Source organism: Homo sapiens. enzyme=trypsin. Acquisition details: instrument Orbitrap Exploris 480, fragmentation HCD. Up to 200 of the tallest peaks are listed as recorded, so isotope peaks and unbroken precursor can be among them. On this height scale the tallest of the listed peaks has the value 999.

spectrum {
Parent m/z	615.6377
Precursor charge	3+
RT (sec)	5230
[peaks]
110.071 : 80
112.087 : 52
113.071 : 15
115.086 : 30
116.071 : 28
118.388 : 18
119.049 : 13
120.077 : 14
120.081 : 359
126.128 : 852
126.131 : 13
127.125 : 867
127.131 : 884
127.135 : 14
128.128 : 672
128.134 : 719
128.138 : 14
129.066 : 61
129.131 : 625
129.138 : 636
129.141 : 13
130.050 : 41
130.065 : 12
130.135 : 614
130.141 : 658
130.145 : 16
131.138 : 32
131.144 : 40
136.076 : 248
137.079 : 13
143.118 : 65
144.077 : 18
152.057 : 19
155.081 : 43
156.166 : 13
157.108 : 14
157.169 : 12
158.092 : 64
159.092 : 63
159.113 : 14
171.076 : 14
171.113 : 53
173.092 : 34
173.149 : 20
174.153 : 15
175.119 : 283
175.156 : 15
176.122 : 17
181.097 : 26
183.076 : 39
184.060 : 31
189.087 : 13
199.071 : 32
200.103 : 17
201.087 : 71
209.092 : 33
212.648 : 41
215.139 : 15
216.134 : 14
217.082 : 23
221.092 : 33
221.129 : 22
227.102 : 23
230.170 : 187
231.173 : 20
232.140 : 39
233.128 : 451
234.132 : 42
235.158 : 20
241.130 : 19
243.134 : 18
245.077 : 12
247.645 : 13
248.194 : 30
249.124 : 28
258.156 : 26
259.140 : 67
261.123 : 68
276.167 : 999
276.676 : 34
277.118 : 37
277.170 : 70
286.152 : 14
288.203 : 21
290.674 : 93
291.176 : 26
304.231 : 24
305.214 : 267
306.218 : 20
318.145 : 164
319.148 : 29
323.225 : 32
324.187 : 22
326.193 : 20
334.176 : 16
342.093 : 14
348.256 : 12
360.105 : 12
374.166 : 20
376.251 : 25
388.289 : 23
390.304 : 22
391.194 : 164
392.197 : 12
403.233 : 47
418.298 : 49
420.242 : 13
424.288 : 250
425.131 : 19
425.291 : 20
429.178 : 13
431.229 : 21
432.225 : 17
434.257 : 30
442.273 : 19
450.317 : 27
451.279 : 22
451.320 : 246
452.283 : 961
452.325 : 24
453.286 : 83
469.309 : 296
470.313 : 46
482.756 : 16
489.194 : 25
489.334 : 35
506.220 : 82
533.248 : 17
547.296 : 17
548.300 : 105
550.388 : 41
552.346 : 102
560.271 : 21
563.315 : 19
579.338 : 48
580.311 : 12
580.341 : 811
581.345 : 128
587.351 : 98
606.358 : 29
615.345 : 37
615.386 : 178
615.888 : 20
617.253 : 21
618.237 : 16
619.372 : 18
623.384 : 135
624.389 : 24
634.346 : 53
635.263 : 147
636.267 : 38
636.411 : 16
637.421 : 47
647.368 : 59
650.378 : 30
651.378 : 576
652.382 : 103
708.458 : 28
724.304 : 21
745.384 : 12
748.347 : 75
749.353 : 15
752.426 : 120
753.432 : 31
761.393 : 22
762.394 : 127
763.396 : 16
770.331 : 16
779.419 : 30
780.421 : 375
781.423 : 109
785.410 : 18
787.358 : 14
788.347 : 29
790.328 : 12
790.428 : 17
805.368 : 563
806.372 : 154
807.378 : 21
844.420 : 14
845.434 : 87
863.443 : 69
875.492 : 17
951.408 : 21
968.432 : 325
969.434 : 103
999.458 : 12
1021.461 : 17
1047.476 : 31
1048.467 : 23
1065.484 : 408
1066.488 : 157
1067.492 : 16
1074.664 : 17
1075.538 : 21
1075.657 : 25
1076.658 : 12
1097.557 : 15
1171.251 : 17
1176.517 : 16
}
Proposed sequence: [TMTpro]-FQAEPYGLEDDTR
P(correct): 99%
Mods: a TMTpro tag on the N-terminus | Share of listed intensity explained: 82% | Bonds covered: 12 of 12
Peaks accounted for:
175.119 y1
276.167 y2
391.194 y3
506.220 y4
635.263 y5
748.347 y6
805.368 y7
968.432 y8
1065.484 y9
533.248 y9^2
452.283 b1
580.341 b2
651.378 b3
780.421 b4
1097.557 b7
157.108 y1-18
158.092 y1-17
258.156 y2-18
259.140 y2-17
374.166 y3-17
489.194 y4-17
617.253 y5-18
618.237 y5-17
787.358 y7-18
788.347 y7-17
951.408 y8-17
1047.476 y9-18
1048.467 y9-17
1176.517 y10-18
563.315 b2-17
634.346 b3-17
424.288 a1
552.346 a2
623.384 a3
752.426 a4
143.118 internal GL-28
171.113 internal GL
173.092 internal AE-28
183.076 internal AE-18
189.087 internal DT-28
199.071 internal DT-18
200.103 internal QA
201.087 internal AE
209.092 internal EP-18
215.139 internal LE-28
217.082 internal DT
221.092 internal YG
227.102 internal EP
233.128 internal PY-28
243.134 internal LE
245.077 internal ED
261.123 internal PY
318.145 internal PYG
334.176 internal YGL
342.093 internal EDD-18
360.105 internal EDD
431.229 internal PYGL
560.271 internal PYGLE
112.087 R-17 immonium
120.081 F immonium
136.076 Y immonium
305.214 tag ion
126.128 tag reporter
126.131 tag reporter
127.125 tag reporter
127.131 tag reporter
127.135 tag reporter
128.128 tag reporter
128.134 tag reporter
128.138 tag reporter
129.131 tag reporter
129.138 tag reporter
129.141 tag reporter
130.135 tag reporter
130.141 tag reporter
130.145 tag reporter
131.138 tag reporter
131.144 tag reporter
137.079 Y immonium M+1
176.122 y1 M+1
234.132 internal PY-28 M+1
277.170 y2 M+1
306.218 tag ion M+1
319.148 internal PYG M+1
392.197 y3 M+1
425.291 a1 M+1
453.286 b1 M+1
581.345 b2 M+1
624.389 a3 M+1
636.267 y5 M+1
652.382 b3 M+1
749.353 y6 M+1
753.432 a4 M+1
781.423 b4 M+1
806.372 y7 M+1
807.378 y7 M+2
969.434 y8 M+1
1066.488 y9 M+1
1067.492 y9 M+2